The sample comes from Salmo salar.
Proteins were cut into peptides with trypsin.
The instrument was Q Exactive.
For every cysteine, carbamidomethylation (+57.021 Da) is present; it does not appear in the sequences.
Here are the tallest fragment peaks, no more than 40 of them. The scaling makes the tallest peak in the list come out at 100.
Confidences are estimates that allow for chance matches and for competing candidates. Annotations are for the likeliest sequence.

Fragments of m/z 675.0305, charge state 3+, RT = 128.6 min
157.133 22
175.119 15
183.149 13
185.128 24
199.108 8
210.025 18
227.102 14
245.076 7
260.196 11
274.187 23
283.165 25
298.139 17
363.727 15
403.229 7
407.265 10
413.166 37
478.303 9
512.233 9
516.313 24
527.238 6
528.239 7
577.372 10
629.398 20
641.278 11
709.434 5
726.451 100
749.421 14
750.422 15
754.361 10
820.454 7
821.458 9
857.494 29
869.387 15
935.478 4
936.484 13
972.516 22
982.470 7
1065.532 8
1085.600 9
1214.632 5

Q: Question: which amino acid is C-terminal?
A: Arginine (R).

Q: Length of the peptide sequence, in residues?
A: 18 residues.

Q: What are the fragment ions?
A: 175.12 [y1]; 274.19 [y2]; 403.23 [y3]; 516.31 [y4]; 629.40 [y5]; 726.45 [y6]; 363.73 [y6++]; 857.49 [y7]; 972.52 [y8]; 1085.60 [y9]; 1214.63 [y10]; 185.13 [b2]; 157.13 [a2]; 199.11 [internal-PE-CO]; 227.10 [internal-PE]; 298.14 [internal-PEA]; 413.17 [internal-PEAD]; 512.23 [internal-PEADV]; 641.28 [internal-PEADVE]

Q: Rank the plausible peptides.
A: AILPEADVELDMPLIEVR - near certain, 99%

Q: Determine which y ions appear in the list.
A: y1, y2, y3, y4, y5, y6, y7, y8, y9 and y10.

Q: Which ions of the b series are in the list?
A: b2.

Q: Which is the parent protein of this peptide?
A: protein-glutamine gamma-glutamyltransferase (F13A, C0H9Z9), residues 516 to 533.